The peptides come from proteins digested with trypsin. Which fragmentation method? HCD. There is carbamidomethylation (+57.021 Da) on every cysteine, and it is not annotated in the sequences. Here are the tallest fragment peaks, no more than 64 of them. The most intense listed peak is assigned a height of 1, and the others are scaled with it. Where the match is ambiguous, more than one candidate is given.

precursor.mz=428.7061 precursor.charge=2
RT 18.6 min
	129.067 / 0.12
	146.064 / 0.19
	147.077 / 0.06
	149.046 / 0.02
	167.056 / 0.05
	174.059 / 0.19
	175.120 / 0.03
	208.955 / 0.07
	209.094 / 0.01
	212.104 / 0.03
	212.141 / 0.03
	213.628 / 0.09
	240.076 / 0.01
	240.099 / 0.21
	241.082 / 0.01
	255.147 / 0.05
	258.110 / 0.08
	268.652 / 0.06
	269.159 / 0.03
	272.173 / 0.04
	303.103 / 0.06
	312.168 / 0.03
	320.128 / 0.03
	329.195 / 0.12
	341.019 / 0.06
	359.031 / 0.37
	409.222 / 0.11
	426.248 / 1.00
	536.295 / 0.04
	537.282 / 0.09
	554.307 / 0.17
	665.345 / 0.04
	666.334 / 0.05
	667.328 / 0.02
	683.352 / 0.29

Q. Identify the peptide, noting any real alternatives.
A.
#1 (ac)-MEQPGPR, almost certain

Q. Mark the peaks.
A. {"175.120": "y1", "272.173": "y2", "329.195": "y3", "426.248": "y4", "213.628": "y4 2+", "554.307": "y5", "683.352": "y6", "174.059": "b1", "303.103": "b2", "255.147": "y2-NH3", "312.168": "y3-NH3", "409.222": "y4-NH3", "537.282": "y5-NH3", "665.345": "y6-H2O", "146.064": "a1", "240.099": "EQ-H2O internal", "258.110": "EQ internal"}